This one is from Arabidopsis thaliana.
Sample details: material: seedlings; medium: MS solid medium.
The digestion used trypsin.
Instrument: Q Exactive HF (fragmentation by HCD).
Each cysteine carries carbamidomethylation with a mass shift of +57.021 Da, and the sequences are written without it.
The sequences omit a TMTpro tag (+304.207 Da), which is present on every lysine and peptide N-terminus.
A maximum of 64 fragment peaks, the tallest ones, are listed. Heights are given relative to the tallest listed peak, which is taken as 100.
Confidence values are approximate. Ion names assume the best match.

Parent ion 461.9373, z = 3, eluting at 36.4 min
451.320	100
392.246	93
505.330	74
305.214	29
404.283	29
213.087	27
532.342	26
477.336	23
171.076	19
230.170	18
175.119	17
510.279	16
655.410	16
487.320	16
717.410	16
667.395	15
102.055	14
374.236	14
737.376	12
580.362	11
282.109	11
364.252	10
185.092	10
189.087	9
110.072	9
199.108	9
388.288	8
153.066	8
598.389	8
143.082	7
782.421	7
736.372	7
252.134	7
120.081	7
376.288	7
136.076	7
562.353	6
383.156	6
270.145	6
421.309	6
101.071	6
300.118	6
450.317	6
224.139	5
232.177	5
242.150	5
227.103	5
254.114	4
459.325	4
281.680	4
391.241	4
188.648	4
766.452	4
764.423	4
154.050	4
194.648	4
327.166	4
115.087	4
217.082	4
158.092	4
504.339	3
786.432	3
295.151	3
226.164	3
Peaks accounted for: 451.320 [y1] | 226.164 [y1^2] | 580.362 [y2] | 667.395 [y3] | 782.421 [y4] | 392.246 [b1] | 505.330 [b2] | 717.410 [b4] | 562.353 [y2-18] | 281.680 [y2-18^2] | 487.320 [b2-18] | 786.432 [b5-18] | 364.252 [a1] | 477.336 [a2] | 185.092 [internal PD-28] | 189.087 [internal SE-28] | 213.087 [internal PD] | 217.082 [internal SE] | 282.109 [internal PDS-18] | 300.118 [internal PDS] | 102.055 [E immonium] | 305.214 [tag ion]
Proposed peptide: SLPDSEK, probability 0.99
PTMs: only the fixed ones; Theoretical neutral mass: 1382.7902 Da; Intensity explained: 58%; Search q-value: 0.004